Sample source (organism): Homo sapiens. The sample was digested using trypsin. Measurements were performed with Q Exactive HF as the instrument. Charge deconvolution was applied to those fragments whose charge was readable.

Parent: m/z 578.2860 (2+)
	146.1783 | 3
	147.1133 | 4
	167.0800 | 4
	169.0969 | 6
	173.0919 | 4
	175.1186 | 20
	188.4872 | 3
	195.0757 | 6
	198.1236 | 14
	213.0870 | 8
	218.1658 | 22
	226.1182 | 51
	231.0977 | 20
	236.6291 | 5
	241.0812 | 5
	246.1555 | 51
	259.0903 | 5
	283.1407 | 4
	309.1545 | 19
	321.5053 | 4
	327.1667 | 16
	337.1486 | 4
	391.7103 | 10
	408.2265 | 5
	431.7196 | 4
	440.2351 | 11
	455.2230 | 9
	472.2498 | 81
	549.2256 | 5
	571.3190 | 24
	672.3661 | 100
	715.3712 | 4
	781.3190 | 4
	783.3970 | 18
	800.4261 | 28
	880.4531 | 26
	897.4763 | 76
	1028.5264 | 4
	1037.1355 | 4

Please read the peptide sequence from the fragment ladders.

The precursor at m/z 578.2860 with charge 2+ has a neutral mass of 1154.557 Da.

y series (read from the C-terminus; start 19.018, water plus a proton):
y1 175.1186: +156.1008 = R
y2 246.1555: +71.0369 = A
y4 472.2498: +226.0943 = a gap consistent with E + P
y5 571.3190: +99.0692 = V
y6 672.3661: +101.0471 = T
y7 800.4261: +128.0600 = Q
y8 897.4763: +97.0502 = P
MH+ minus the last y ion: 258.09 = a mass that would fit E + E

From these steps alone: [258.09 Da]PQTV[226.0943 Da]AR.

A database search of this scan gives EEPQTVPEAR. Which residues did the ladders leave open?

258.09 Da is EE, whose residues add up to 258.085.
226.0943 Da is PE, whose residues add up to 226.095.
Calculated mass 1154.557 Da; observed 1154.557 Da.

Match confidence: firm, 99%
Fragment assignments: 175.12 [y1] | 198.12 [int PQ-CO] | 226.12 [int PQ] | 231.10 [a2] | 241.08 [b2-H2O] | 246.16 [y2] | 259.09 [b2] | 309.15 [int PQT-H2O] | 327.17 [int PQT] | 391.71 [y7-H2O 2+] | 440.24 [y8-H2O 2+] | 455.22 [y4-NH3] | 472.25 [y4] | 571.32 [y5] | 672.37 [y6] | 783.40 [y7-NH3] | 800.43 [y7] | 880.45 [y8-NH3] | 897.48 [y8]